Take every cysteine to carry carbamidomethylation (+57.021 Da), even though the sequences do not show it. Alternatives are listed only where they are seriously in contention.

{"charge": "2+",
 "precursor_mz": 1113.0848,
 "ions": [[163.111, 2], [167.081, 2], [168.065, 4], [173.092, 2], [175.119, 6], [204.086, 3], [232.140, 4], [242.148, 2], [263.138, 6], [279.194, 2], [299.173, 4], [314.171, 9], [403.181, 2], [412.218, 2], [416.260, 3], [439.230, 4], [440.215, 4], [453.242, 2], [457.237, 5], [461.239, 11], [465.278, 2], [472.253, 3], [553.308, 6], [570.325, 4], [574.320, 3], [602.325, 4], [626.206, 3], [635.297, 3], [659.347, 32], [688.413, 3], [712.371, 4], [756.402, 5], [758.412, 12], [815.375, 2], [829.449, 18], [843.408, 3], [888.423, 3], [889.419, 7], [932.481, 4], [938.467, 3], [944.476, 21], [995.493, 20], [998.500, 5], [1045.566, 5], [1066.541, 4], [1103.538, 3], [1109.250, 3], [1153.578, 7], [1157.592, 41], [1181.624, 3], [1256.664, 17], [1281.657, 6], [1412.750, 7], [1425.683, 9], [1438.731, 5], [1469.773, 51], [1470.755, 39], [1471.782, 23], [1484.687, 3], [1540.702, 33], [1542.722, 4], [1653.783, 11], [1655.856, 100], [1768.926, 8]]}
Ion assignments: y1 +R 175.119, y2 +G 232.140, y4 +AL 416.260, y6 +GE 602.325, y7 +G 659.347, y8 +V 758.412, y9 +A 829.449, y10 +D 944.476, y12 +NV 1157.592, y13 +V 1256.664, y14 +K(+27.99) 1412.750, y15 +G 1469.773, y16 +W 1655.856, y17 +L 1768.926, b2 +TA 173.092, b5 +VNA 457.237, b6 +L 570.325, b7 +W 756.402, b5-H2O 439.230, b5-NH3 440.215, internal-ALG 242.148, internal-NAL 299.173, internal-EAL 314.171
Match: TAVNALWGK(+27.99)VNVDAVGGEALGR
How sure: strong, 90%
PTMs: formylation on K9
Elemental formula: C97H157N29O31
Calculated mass: 2224.1600 Da
Precursor mass error: -2.2 ppm
Backbone bonds with an ion: 15 of 21
Protein: Hemoglobin subunit delta (HBD, P02042)
Protein positions: 10-31
Taxon: Homo sapiens

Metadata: The analysed material came from Homo sapiens. Conditions of this sample: material: kidney glomeruli (laser-microdissected, FFPE biopsy); clinical group: minimal change disease. The peptides result from digestion with trypsin. Instrument: Q Exactive.